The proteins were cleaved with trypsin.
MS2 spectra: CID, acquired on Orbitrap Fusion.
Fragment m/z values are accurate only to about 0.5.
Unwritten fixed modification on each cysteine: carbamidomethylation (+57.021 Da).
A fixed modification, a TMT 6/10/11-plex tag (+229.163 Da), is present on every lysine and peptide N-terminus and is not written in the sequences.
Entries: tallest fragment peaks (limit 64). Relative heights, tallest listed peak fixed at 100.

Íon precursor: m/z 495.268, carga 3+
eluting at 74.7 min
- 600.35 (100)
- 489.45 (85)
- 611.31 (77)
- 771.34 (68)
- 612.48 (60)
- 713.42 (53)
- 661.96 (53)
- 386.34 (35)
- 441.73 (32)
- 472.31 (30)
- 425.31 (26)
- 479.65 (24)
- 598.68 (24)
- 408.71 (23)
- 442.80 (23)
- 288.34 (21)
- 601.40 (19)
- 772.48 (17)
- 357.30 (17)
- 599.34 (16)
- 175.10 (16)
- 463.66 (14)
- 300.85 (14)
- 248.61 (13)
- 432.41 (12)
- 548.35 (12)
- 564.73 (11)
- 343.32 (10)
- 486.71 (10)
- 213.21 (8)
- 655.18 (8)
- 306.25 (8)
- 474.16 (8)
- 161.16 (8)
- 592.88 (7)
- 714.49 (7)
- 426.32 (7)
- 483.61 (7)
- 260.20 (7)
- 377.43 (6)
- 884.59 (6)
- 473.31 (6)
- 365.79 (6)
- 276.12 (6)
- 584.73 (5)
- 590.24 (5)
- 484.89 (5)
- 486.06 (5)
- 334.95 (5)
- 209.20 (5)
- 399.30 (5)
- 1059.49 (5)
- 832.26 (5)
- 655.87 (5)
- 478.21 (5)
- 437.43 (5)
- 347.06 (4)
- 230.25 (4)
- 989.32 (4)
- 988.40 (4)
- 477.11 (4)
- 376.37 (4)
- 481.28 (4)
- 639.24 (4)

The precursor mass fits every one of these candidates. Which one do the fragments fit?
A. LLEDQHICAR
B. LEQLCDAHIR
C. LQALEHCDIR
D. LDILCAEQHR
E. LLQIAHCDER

B
b and y ions with a match: 6 for A, 19 for B, 5 for C, 3 for D and 4 for E.

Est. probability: 0.99
Peaks accounted for:
| m/z | ion |
|---|---|
| 600.35 | b3 |
| 489.45 | parent-H2O 3+ |
| 611.31 | y5 |
| 771.34 | y6 |
| 713.42 | b4 |
| 386.34 | y6 2+ |
| 472.31 | b2 |
| 425.31 | y3 |
| 598.68 | b8 2+ |
| 288.34 | y2 |
| 601.40 | b3 iso1 |
| 772.48 | y6 iso1 |
| 357.30 | b4 2+ |
| 175.10 | y1 |
| 300.85 | b3 2+ |
| 248.61 | y4 2+ |
| 343.32 | b1 |
| 213.21 | y3 2+ |
| 655.18 | b9 2+ |
| 306.25 | y5 2+ |
| 714.49 | b4 iso1 |
| 426.32 | y3 iso1 |
| 473.31 | b2 iso1 |
| 1059.49 | b7 |
| 437.43 | b5 2+ |
| 988.40 | b6 |